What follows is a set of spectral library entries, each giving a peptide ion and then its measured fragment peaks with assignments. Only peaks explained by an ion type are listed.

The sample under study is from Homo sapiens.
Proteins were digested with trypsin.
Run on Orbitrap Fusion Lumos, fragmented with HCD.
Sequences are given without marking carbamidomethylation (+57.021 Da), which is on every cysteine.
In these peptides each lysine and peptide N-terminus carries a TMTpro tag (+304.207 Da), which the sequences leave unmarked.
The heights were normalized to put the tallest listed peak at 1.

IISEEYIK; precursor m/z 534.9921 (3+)
(136.076; 0.606) "imm(Y)",
(189.087; 0.014) "internal SE-CO",
(199.071; 0.033) "internal SE-H2O",
(217.082; 0.043) "internal SE",
(241.082; 0.024) "internal EE-H2O",
(259.092; 0.034) "internal EE",
(282.706; 0.030) "y2²⁺",
(305.214; 0.056) "tag ion",
(328.114; 0.020) "internal SEE-H2O",
(346.124; 0.022) "internal SEE",
(390.304; 0.059) "a1",
(418.299; 0.268) "b1",
(451.320; 1.000) "y1",
(503.388; 0.016) "a2",
(531.383; 0.290) "b2",
(564.404; 0.424) "y2",
(600.404; 0.118) "b3-H2O",
(618.415; 0.143) "b3",
(719.463; 0.041) "a4",
(727.468; 0.115) "y3",
(729.448; 0.045) "b4-H2O",
(747.458; 0.324) "b4",
(838.501; 0.014) "y4-H2O",
(848.505; 0.091) "a5",
(856.511; 0.018) "y4",
(858.490; 0.019) "b5-H2O",
(876.500; 0.682) "b5",
(1011.568; 0.049) "a6",
(1039.564; 0.161) "b6"
Match probability: 99%

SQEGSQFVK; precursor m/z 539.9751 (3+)
(120.081; 0.323) "imm(F)",
(145.061; 0.030) "internal GS",
(198.087; 0.056) "internal SQ-H2O",
(216.098; 0.069) "internal SQ",
(305.214; 0.069) "tag ion",
(392.247; 0.141) "b1",
(451.320; 1.000) "y1",
(502.294; 0.041) "b2-H2O",
(520.305; 0.341) "b2",
(550.389; 0.700) "y2",
(621.353; 0.036) "a3",
(649.348; 0.266) "b3",
(697.457; 0.337) "y3",
(706.369; 0.293) "b4",
(765.407; 0.047) "a5",
(775.391; 0.171) "b5-H2O",
(793.401; 0.198) "b5",
(808.489; 0.053) "y4-NH3",
(893.465; 0.053) "a6",
(903.449; 0.074) "b6-H2O",
(921.459; 0.322) "b6",
(1068.527; 0.046) "b7"
Match probability: 99%

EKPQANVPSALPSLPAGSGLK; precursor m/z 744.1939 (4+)
(141.102; 0.061) "internal PA-CO",
(157.097; 0.027) "internal PS-CO",
(167.082; 0.117) "internal PS-H2O",
(169.097; 0.063) "internal PA",
(185.092; 0.064) "internal PS",
(226.119; 0.065) "internal PQ",
(238.119; 0.077) "internal PSA-H2O",
(256.129; 0.071) "internal PSA",
(280.166; 0.086) "internal LPS-H2O",
(298.176; 0.027) "internal LPS",
(305.215; 0.026) "tag ion",
(313.151; 0.034) "internal PAGS",
(369.214; 0.062) "internal PSAL",
(433.784; 0.063) "b2²⁺",
(451.320; 0.360) "y1",
(458.283; 0.037) "y7-H2O²⁺",
(467.289; 0.285) "y7²⁺",
(483.256; 0.025) "internal PAGSGL",
(546.340; 0.054) "b4²⁺",
(553.298; 0.023) "internal PSALPS",
(564.404; 0.107) "y2",
(581.858; 0.060) "b5²⁺",
(621.426; 0.188) "y3",
(638.880; 0.365) "b6²⁺",
(688.414; 1.000) "b7²⁺",
(708.458; 0.106) "y4",
(736.939; 0.033) "b8²⁺",
(765.479; 0.251) "y5",
(771.450; 0.046) "b9-H2O²⁺",
(780.456; 0.128) "b9²⁺",
(806.969; 0.166) "b10-H2O²⁺",
(815.974; 0.448) "b10²⁺",
(836.516; 0.108) "y6",
(864.006; 0.032) "b11-NH3²⁺",
(866.559; 0.059) "b2",
(872.516; 0.500) "b11²⁺",
(915.559; 0.053) "y7-H2O",
(933.569; 0.487) "y7",
(955.553; 0.067) "b13-H2O²⁺",
(956.054; 0.096) "b13-NH3²⁺",
(964.558; 0.039) "b13²⁺",
(1012.597; 0.035) "b14-NH3²⁺",
(1230.737; 0.038) "y10",
(1276.750; 0.052) "b6",
(1375.817; 0.147) "b7"
Match probability: 98%

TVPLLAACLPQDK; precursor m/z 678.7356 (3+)
(387.719; 0.098) "y4-NH3²⁺",
(396.233; 0.323) "y4²⁺",
(406.262; 0.089) "b1",
(451.320; 0.310) "y1",
(505.330; 0.371) "b2",
(566.347; 0.283) "y2",
(694.406; 0.093) "y3",
(715.467; 0.893) "b4",
(791.458; 1.000) "y4",
(828.551; 0.287) "b5",
(899.587; 0.166) "b6",
(970.625; 0.203) "b7",
(1130.653; 0.109) "b8"
Match probability: 99%

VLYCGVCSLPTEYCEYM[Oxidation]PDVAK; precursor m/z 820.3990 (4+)
(136.076; 0.288) "imm(Y)",
(213.087; 0.160) "internal PD",
(290.080; 0.061) "internal CE",
(305.214; 0.075) "tag ion",
(310.139; 0.102) "internal PTE-H2O",
(312.155; 0.079) "internal PDV",
(328.150; 0.132) "internal PTE",
(404.283; 0.196) "b1",
(417.256; 0.166) "y5²⁺",
(451.320; 0.532) "y1",
(453.144; 0.102) "internal EYC",
(491.213; 0.094) "internal PTEY",
(517.367; 0.387) "b2",
(522.357; 0.575) "y2",
(600.179; 0.061) "internal CEYM[Oxidation]",
(621.426; 0.285) "y3",
(651.244; 0.059) "internal PTEYC",
(680.431; 0.389) "b3",
(736.453; 0.107) "y4",
(780.287; 0.153) "internal PTEYCE",
(833.505; 1.000) "y5",
(840.461; 0.266) "b4",
(897.483; 0.848) "b5",
(916.542; 0.113) "y6-CH4SO",
(968.556; 0.069) "a6",
(980.541; 0.082) "y6",
(996.551; 0.477) "b6",
(1156.580; 0.060) "b7",
(1225.604; 0.174) "b8-H2O",
(1243.613; 0.120) "b8",
(1338.688; 0.075) "b9-H2O",
(1356.698; 0.134) "b9"
Match probability: 99%